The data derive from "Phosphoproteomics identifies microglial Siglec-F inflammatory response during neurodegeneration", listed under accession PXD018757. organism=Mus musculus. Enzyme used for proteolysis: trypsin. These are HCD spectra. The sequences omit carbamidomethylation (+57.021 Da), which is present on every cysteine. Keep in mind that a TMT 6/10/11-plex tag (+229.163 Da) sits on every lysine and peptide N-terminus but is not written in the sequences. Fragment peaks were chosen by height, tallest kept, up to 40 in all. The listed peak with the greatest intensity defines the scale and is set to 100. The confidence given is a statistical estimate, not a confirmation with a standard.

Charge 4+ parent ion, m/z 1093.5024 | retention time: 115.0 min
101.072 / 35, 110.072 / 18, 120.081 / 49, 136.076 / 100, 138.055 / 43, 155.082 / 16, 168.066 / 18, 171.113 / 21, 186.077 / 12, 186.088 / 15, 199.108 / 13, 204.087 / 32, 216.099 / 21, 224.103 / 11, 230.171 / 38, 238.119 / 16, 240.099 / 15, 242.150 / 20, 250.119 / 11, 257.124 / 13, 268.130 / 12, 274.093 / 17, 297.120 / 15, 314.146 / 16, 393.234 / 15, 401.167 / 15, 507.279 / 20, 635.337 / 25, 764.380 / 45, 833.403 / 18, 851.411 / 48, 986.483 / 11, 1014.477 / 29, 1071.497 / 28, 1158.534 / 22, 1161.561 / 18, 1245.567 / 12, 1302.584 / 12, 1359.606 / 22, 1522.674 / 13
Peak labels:
1161.561,y11
393.234,b1 +Y
507.279,b2 +N
635.337,b3 +Q
764.380,b4 +E
851.411,b5 +S
1014.477,b6 +Y
1071.497,b7 +G
1158.534,b8 +S
1245.567,b9 +S
1302.584,b10 +G
1359.606,b11 +G
1522.674,b12 +Y
242.150,y2-H2O
833.403,b5-H2O
986.483,a6
155.082,internal-GP
171.113,internal-LG
186.088,internal-AN
199.108,internal-PT
216.099,internal-SQ
257.124,internal-QQ
314.146,internal-QAN
401.167,internal-PTSD
101.072,imm. Q
120.081,imm. F
136.076,imm. Y
230.171,tag ion
Candidate sequences: {"YNQESYGSSGGYSQQANLGPTSDEFGQQPSGPTSFNNQI": "90%"}
Formula: C184[13C]4H273N50[15N]O70
Calculated monoisotopic mass: 4369.9475 Da
Error: +7.5 ppm
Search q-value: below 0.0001
Protein match: Synaptoporin (Synpr, Q8BGN8)
Measured neutral mass: 4369.980 Da
Stretches of unproven order: S13-Q28, P29-I39